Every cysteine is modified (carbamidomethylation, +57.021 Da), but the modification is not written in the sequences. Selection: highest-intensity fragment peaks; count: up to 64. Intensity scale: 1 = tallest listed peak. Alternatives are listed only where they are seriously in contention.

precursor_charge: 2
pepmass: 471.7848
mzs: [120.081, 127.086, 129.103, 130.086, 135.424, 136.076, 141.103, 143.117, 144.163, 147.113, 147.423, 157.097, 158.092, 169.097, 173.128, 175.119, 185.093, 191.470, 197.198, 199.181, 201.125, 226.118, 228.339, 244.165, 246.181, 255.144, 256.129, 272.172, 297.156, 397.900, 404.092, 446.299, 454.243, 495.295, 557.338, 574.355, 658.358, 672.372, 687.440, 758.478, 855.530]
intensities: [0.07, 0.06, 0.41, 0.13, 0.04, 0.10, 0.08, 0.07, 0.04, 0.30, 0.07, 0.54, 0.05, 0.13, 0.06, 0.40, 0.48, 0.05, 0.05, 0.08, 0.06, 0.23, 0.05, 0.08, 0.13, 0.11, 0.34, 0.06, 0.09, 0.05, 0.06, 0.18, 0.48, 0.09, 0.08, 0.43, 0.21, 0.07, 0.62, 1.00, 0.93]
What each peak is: y1-H2O at 129.10; y1-NH3 at 130.09; internal-PA-CO at 141.10; y1 at 147.11; a2 at 157.10; internal-PA at 169.10; internal-SI-CO at 173.13; b2 at 185.09; internal-SI at 201.13; y2 at 246.18; b3 at 256.13; y4 at 446.30; y5 at 574.36; y6 at 687.44; y7 at 758.48; y8 at 855.53
Matches: {"SPAIQSIVK": 0.99}
Error: +0.5 ppm
Matched intensity: 68%
Cleavages seen: 7 of 8
Protein: Protein bark beetle isoform X1 (LOC113497470, A0A7E5VX16)
Position in protein: 2035-2043
Precursor neutral mass: 941.555 Da
Order not shown by the fragments: S6-I7

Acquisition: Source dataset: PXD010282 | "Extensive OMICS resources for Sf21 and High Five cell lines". The study covers Spodoptera frugiperda and Trichoplusia ni. Recorded for this sample: strain: High Five; material: cells; extract: tryptic peptides, high pH reversed-phase prefractionated; method: MaxQuant Andromeda peak list, HCD FTMS. Protease for the digest: trypsin. Charge deconvolution was applied to those fragments whose charge was readable.